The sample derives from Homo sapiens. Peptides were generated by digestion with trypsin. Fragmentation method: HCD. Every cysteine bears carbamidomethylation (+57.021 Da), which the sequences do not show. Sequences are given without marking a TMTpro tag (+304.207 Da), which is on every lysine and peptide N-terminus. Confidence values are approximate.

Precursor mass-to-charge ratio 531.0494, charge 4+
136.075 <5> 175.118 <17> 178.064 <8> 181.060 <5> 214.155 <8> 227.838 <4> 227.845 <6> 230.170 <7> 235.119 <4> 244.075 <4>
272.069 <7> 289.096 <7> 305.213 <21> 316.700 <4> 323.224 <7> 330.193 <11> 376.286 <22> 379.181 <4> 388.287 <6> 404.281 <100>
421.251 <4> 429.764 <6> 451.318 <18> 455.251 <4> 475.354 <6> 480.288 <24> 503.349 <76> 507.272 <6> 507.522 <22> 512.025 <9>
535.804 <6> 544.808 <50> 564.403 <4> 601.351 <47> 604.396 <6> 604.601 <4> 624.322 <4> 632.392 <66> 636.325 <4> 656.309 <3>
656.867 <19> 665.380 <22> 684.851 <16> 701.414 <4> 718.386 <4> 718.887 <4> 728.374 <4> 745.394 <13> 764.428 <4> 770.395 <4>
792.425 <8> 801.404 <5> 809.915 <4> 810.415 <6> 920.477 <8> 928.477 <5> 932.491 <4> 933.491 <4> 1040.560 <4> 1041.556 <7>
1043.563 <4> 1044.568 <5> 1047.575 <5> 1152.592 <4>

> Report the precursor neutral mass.
2120.168 Da. Working: subtract the proton mass 1.00728 from the m/z, then multiply by 4.

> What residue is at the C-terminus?
The residue is lysine (K).

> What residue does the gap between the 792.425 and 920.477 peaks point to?
The step is 128.052; glutamine (Q) has residue mass 128.059 and matches it.

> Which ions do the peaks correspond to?
y1 +K	451.32
y4²⁺ +HNR	429.76
y5²⁺ +T	480.29
y6²⁺ +E	544.81
y7²⁺ +L	601.35
y8²⁺ +Q	665.38
y9²⁺ +C	745.39
y10²⁺ +E	809.92
b1 +V	404.28
b2 +V	503.35
b3 +E	632.39
b4 +C	792.43
b5 +Q	920.48
y4-NH3²⁺	421.25
y6-H2O²⁺	535.80
y8-NH3²⁺	656.87
y10-NH3²⁺	801.40
a1	376.29
a2	475.35
a3	604.40
a4	764.43
internal CQ	289.10
cleaved tag	305.21
y10²⁺+i	810.42

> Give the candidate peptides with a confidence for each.
VVECQLETHNRK
Conf.: 99%

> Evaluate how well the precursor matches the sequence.
Computed m/z 531.0487, giving +1.3 ppm error.

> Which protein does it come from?
Serine/threonine-protein kinase WNK1 (WNK1, Q9H4A3), residues 1132 to 1143.

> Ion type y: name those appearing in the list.
y1, y4, y5, y6, y7, y8, y9 and y10.